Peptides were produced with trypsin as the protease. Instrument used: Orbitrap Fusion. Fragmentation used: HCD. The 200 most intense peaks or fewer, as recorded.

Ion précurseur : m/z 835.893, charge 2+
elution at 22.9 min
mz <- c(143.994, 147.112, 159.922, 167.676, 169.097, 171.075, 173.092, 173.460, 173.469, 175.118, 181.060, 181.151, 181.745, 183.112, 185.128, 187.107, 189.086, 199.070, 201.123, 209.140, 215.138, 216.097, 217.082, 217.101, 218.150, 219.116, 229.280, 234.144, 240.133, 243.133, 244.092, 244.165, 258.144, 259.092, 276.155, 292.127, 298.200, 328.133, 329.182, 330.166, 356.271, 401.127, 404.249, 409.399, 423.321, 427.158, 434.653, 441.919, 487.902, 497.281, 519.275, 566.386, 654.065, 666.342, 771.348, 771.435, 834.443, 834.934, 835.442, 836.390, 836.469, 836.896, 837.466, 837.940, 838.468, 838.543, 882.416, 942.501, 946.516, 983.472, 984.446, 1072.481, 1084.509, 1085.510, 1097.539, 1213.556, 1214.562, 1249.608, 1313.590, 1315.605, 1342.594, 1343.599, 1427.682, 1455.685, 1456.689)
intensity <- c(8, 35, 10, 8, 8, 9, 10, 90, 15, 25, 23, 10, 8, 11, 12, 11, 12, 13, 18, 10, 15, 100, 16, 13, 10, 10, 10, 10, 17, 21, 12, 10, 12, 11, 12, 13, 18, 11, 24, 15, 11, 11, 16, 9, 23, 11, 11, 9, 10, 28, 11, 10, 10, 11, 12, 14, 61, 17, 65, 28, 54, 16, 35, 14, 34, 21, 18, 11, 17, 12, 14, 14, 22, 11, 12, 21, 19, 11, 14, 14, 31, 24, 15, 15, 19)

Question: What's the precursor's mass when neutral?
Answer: A neutral mass of 1669.771 Da follows from (m/z − 1.00728) × 2.

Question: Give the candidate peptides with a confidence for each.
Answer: SQIEETTSEFDKEK (prob. 0.99)

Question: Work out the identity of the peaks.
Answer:
y1+	147.112
y2+	276.155
y3+	404.249
y4+	519.275
y5+	666.342
y7+	882.416
y8+	983.472
y9+	1084.509
y10+	1213.556
y11+	1342.594
y12+	1455.685
b2+	216.097
b3+	329.182
y2-H2O+	258.144
b2-NH3+	199.070
b7-H2O+	771.348
b2+ iso1	217.101
y9+ iso1	1085.510
y10+ iso1	1214.562
y11+ iso1	1343.599
y12+ iso1	1456.689

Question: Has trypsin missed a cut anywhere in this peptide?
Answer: Yes, 1; the enzyme did not cut after K12.

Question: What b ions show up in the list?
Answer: b2 and b3.